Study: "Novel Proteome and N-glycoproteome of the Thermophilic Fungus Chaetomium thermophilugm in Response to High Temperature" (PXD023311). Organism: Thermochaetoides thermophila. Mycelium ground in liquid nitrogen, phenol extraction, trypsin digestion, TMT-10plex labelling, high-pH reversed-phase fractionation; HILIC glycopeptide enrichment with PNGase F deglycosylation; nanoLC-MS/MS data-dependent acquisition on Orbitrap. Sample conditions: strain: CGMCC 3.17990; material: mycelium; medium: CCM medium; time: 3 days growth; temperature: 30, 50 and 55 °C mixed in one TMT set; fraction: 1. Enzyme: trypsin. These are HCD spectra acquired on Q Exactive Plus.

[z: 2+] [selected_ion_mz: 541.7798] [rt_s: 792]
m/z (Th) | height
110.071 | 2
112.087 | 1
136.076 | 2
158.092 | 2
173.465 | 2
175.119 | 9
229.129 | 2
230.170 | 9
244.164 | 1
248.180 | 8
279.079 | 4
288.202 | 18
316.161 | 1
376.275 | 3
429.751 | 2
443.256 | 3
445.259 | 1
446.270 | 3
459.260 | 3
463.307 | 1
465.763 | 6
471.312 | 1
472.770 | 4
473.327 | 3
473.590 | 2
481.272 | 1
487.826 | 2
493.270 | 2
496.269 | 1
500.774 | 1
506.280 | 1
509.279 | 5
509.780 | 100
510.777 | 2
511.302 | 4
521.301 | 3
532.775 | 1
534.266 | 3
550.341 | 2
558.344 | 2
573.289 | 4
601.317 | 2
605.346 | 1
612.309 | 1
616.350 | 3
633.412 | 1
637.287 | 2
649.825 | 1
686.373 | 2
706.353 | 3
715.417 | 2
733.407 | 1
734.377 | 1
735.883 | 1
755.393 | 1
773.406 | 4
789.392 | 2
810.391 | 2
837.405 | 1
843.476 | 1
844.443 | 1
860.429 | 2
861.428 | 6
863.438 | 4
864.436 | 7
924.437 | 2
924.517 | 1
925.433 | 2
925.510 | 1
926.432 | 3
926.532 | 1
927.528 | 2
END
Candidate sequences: {"[TMT6plex]-M[Oxidation]MELSAR": "85%"}
Modified residues: a TMT 6/10/11-plex tag on the N-terminus and oxidation on M1
Molecular formula: C41[13C]4H80N11[15N]O14S2
Precursor error: -1.1 ppm
Intensity explained: 50%
Cleavages seen: 4 of 6
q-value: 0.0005
Protein match: CID domain-containing protein (CTHT_0067800, G0SGW4)
Location: 251-257
Order taken from the database: M2-E3, L4-S5
Fragment ions:
ion	m/z
Imm-R-NH3	112.09
y1-NH3	158.09
y1	175.12
y2-NH3	229.13
tag ion	230.17
y3-NH3	316.16
y4	446.27
precursor-CH4SO^2+	509.78
precursor-H2O^2+	532.78
b3-CH4SO	573.29
b3	637.29
b4-CH4SO	686.37
y6	706.35
b5-CH4SO	773.41
b5	837.41
b6-CH4SO	844.44